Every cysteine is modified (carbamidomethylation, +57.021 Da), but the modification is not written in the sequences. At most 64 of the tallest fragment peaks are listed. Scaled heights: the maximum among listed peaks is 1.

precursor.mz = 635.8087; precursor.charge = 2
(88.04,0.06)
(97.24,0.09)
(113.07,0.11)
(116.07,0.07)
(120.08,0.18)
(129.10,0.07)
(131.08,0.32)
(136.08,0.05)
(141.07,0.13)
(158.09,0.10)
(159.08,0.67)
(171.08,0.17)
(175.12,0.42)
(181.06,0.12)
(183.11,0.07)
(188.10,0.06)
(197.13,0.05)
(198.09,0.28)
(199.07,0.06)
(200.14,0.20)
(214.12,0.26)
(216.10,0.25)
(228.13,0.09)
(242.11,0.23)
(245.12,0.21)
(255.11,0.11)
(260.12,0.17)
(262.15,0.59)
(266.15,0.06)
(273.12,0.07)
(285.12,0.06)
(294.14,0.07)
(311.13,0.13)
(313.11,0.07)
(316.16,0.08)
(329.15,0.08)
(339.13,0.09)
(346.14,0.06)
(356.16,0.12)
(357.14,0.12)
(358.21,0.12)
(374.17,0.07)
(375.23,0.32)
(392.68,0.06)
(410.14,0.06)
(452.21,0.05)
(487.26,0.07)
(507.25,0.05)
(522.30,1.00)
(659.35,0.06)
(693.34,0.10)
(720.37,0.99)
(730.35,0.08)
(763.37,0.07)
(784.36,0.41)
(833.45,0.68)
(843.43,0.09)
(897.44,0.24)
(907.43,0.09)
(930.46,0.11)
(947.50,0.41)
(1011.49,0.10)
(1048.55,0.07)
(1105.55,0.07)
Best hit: TGTNLM(ox)DFLSR - 99%
Calculated monoisotopic mass: 1269.6023 Da
Mass error: +0.4 ppm
Bonds covered: 8 of 10
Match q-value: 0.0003
Protein: Apolipoprotein A-II (Apoa2, P04638)
Protein positions: 79-89
Stretches of unproven order: T1-G2, M6-D7
Fragment matches:
| m/z | ion |
|---|---|
| 88.04 | immonium D |
| 120.08 | immonium F |
| 131.08 | a2 |
| 141.07 | b2-H2O |
| 158.09 | y1-NH3 |
| 159.08 | b2 |
| 175.12 | y1 |
| 188.10 | internal TN-CO |
| 198.09 | internal TN-H2O |
| 200.14 | internal NL-CO |
| 216.10 | internal TN |
| 228.13 | internal NL |
| 242.11 | b3-H2O |
| 245.12 | y2-NH3 |
| 255.11 | internal GTN-H2O |
| 260.12 | b3 |
| 262.15 | y2 |
| 273.12 | internal GTN |
| 356.16 | b4-H2O |
| 357.14 | b4-NH3 |
| 358.21 | y3-NH3 |
| 374.17 | b4 |
| 375.23 | y3 |
| 392.68 | y6++ |
| 410.14 | internal M(ox)DF |
| 522.30 | y4 |
| 720.37 | y6-CH4SO |
| 784.36 | y6 |
| 833.45 | y7-CH4SO |
| 897.44 | y7 |
| 947.50 | y8-CH4SO |
| 1011.49 | y8 |
| 1048.55 | y9-CH4SO |

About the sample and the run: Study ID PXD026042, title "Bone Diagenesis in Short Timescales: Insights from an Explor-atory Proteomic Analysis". The material is from Rattus rattus. Sample details: material: limb bone; extract: acid-insoluble guanidine hydrochloride extract. Peptides were produced with trypsin as the protease. The instrument was Q Exactive HF.